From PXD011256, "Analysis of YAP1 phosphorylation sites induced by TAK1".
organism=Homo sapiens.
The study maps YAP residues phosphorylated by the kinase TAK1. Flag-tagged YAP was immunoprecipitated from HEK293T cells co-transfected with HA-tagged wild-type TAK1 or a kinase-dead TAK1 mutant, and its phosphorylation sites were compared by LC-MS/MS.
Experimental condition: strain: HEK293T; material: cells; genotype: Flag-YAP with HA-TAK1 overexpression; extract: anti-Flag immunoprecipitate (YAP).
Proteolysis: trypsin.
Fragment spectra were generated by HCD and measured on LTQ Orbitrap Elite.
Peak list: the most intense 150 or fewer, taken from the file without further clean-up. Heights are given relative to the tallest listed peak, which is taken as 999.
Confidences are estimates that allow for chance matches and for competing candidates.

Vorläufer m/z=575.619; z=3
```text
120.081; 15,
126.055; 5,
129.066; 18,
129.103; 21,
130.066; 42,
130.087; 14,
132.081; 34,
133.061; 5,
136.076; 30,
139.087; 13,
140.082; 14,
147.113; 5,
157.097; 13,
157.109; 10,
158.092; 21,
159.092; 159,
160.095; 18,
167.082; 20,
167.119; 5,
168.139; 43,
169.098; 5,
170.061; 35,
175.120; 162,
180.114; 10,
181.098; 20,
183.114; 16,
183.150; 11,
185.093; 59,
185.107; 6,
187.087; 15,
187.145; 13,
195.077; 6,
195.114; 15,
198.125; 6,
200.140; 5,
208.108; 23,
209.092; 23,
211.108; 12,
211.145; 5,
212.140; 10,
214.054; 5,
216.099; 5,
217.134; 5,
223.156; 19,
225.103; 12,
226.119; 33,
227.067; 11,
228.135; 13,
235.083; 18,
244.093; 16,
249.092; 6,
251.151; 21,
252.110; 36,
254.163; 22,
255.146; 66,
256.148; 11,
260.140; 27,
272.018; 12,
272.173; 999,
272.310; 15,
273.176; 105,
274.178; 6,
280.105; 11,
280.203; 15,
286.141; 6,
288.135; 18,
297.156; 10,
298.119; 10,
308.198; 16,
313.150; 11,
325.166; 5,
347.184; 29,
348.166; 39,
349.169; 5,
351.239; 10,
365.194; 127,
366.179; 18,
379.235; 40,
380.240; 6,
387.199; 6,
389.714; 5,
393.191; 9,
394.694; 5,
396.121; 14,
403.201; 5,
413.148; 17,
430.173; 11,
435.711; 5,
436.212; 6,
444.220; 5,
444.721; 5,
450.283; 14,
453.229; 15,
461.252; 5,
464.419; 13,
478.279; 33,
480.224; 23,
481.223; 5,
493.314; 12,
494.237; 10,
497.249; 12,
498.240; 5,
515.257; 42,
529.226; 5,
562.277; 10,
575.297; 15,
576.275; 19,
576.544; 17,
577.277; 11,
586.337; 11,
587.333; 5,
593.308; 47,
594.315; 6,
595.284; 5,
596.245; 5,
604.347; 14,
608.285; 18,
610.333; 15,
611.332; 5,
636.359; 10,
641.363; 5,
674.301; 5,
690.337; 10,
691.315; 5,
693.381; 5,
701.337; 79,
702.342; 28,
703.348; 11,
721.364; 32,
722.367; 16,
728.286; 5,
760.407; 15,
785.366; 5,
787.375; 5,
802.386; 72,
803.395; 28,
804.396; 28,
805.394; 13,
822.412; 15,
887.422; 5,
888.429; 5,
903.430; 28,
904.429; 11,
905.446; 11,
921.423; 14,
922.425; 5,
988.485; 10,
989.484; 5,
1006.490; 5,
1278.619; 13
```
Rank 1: LNHIDQTTTWQDPR (high, 99%)
Mods: none
Formula: C74H113N23O25
Matched intensity: 68%
Bond coverage: 12 of 13
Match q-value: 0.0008
From protein: Transcriptional coactivator YAP1 (YAP1, P46937)
Protein's organism: Homo sapiens
Stretches of unproven order: L1-N2
Fragment annotation:
mz,ion
157.109,y(1)-H2O
158.092,y(1)-NH3
159.092,W immonium
160.095,W immonium isotope
175.120,y(1)
200.140,a(2)
211.108,b(2)-NH3
216.099,int DQ-CO
223.156,int HI-CO
228.135,b(2)
244.093,int DQ
251.151,int HI
252.110,int NH
254.163,y(2)-H2O
255.146,y(2)-NH3
256.148,y(2)-NH3 isotope
260.140,int TW-CO
272.173,y(2)
273.176,y(2) isotope
274.178,y(2) 2nd isotope
288.135,int TW
297.156,b(5)++
347.184,b(3)-H2O
348.166,b(3)-NH3
349.169,b(3)-NH3 isotope
365.194,b(3)
366.179,int HID
387.199,y(3)
430.173,int WQD
450.283,a(4)
453.229,b(8)-H2O++
461.252,b(4)-NH3
478.279,b(4)
480.224,int NHID
481.223,int NHID isotope
494.237,int HIDQ
497.249,y(4)-H2O
515.257,y(4)
593.308,b(5)
594.315,b(5) isotope
701.337,y(5)
702.342,y(5) isotope
703.348,y(5) 2nd isotope
721.364,b(6)
722.367,b(6) isotope
785.366,y(6)-NH3
802.386,y(6)
803.395,y(6) isotope
804.396,b(7)-H2O
805.394,b(7)-H2O isotope
822.412,b(7)
903.430,y(7)
904.429,y(7) isotope
905.446,b(8)-H2O
1006.490,b(9)-H2O